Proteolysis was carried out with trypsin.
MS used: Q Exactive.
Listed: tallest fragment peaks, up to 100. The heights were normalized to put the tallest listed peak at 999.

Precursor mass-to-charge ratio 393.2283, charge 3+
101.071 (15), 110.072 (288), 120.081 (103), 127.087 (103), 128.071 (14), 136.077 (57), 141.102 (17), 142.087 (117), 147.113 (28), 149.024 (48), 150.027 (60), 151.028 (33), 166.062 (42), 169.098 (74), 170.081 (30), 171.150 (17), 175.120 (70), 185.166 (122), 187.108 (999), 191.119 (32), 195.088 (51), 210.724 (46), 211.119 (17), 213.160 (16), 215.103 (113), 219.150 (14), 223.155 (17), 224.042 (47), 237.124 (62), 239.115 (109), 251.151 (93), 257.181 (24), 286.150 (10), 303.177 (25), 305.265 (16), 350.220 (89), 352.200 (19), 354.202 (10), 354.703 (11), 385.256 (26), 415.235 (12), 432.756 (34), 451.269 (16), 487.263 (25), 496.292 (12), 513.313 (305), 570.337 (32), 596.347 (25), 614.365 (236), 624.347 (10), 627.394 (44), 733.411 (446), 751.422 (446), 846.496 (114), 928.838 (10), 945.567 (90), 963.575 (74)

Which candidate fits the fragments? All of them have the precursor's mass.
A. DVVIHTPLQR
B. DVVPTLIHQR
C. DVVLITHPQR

A, peptide DVVIHTPLQR. Matched b and y ions per candidate: 8 for A, 5 for B and 6 for C.

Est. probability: 99%
Annotated peaks: y1 175.120; y2 303.177; y4 513.313; y5 614.365; y6 751.422; y7(2+) 432.756; y8 963.575; b2 215.103; y2-NH3 286.150; y4-NH3 496.292; y5-H2O 596.347; y6-H2O 733.411; y7-H2O 846.496; y8-H2O 945.567; a2 187.108; internal VI-CO 185.166; internal HT-CO 211.119; internal VI 213.160; internal IH-CO 223.155; internal HT 239.115; internal IH 251.151; internal VIH 350.220; internal IHT 352.200; internal VIHT 451.269; Imm-Q 101.071; Imm-H 110.072